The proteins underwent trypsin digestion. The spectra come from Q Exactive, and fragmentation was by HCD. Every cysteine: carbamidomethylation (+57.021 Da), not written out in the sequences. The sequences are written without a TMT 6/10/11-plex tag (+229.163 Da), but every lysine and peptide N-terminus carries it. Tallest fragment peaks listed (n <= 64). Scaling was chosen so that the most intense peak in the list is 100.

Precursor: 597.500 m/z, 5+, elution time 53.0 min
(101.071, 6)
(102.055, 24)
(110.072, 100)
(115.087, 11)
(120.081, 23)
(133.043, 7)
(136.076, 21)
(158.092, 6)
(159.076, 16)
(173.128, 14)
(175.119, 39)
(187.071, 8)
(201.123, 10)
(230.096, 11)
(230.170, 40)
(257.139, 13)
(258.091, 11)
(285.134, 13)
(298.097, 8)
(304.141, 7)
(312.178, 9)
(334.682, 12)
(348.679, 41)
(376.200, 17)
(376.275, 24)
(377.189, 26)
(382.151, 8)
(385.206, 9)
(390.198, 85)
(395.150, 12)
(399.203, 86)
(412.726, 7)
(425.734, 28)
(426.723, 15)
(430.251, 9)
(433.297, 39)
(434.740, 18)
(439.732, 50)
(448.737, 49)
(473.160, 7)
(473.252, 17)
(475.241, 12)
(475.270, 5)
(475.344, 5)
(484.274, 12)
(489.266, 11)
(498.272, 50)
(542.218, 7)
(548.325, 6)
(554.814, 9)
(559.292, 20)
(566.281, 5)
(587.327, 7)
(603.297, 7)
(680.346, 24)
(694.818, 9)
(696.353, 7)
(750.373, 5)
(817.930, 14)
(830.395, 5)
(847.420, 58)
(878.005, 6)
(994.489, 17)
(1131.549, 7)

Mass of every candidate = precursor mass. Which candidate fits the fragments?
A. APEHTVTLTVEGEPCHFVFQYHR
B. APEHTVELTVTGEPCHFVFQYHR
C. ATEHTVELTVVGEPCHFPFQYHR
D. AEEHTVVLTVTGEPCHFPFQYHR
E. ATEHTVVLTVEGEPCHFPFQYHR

D. Per candidate, the matched b and y ions number 6 for A, 6 for B, 13 for C, 18 for D and 14 for E.

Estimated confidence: 99%
Labelled peaks:
ion	m/z
imm(H)	110.072
b5++	399.203
b5-H2O++	390.198
y6	847.420
b6-H2O++	439.732
b7++	498.272
b6++	448.737
b4++	348.679
tag ion	230.170
y1	175.119
imm(E)	102.055
imm(F)	120.081
imm(Y)	136.076
b3	559.292
y7	994.489
internal TG	159.076
internal TV-CO	173.128
internal HF	285.134
internal HF-CO	257.139
y3	475.241
internal PCH	395.150
internal PC	258.091
b7-H2O++	489.266
internal PC-CO	230.096
internal TV	201.123
b2	430.251
y10++	694.818
y2	312.178
b8++	554.814
internal CH	298.097
internal GE	187.071
internal PCHF	542.218
y4	603.297
y8	1131.549
b4	696.353
imm(C(cam))	133.043
imm(Q)	101.071
y1-NH3	158.092
y8++	566.281
y5	750.373
y6-NH3	830.395